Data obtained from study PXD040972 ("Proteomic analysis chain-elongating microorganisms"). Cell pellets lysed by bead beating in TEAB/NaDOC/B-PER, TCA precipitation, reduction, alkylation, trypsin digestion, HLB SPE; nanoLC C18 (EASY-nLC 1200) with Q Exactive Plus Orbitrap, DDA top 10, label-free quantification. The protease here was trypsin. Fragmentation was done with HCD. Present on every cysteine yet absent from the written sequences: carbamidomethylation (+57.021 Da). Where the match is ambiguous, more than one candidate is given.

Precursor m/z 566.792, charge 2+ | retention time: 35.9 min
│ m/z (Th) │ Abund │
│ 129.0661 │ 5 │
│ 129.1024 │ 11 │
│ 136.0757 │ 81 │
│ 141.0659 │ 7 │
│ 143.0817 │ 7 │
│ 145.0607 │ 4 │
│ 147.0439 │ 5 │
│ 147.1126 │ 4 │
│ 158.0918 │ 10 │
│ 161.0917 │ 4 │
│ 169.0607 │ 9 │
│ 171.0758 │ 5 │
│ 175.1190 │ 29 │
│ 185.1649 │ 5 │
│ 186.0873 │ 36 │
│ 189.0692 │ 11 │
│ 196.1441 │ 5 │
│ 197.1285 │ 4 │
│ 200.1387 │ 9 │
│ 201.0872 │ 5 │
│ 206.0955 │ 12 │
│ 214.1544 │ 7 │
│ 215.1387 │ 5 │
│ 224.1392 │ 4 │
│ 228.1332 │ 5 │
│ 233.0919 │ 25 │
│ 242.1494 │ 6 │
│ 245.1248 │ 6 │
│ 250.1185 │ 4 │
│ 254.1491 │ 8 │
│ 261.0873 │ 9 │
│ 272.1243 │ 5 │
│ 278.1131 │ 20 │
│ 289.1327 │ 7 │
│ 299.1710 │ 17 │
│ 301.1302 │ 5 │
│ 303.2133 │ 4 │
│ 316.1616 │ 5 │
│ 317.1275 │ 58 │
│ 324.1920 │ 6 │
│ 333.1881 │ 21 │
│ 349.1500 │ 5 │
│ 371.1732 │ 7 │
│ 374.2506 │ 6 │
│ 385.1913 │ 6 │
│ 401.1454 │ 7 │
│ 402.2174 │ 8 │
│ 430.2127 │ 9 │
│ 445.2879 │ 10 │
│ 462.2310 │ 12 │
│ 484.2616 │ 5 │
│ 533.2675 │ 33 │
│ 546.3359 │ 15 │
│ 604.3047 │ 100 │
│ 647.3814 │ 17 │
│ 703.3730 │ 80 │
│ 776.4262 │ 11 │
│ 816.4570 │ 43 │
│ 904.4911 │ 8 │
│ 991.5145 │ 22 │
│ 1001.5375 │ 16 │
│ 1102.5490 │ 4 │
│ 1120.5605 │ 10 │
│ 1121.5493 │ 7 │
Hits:
#1 MGQLVAAEASR | 99%
Elemental formula: C46H81N15O16S; Intensity explained: 57%; Bonds covered: 9 of 10; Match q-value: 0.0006
Labelled peaks: 175.1190 (y(1)), 333.1881 (y(3)), 462.2310 (y(4)), 533.2675 (y(5)), 604.3047 (y(6)), 703.3730 (y(7)), 816.4570 (y(8)), 1001.5375 (y(10)), 189.0692 (b(2)), 317.1275 (b(3)), 430.2127 (b(4)), 158.0918 (y(1)-NH3), 245.1248 (y(2)-NH3), 316.1616 (y(3)-NH3), 289.1327 (a(3)), 402.2174 (a(4)), 143.0817 (int AA), 186.0873 (int GQ), 201.0872 (int AE), 214.1544 (int QL-CO), 242.1494 (int QL), 272.1243 (int AAE), 299.1710 (int GQL)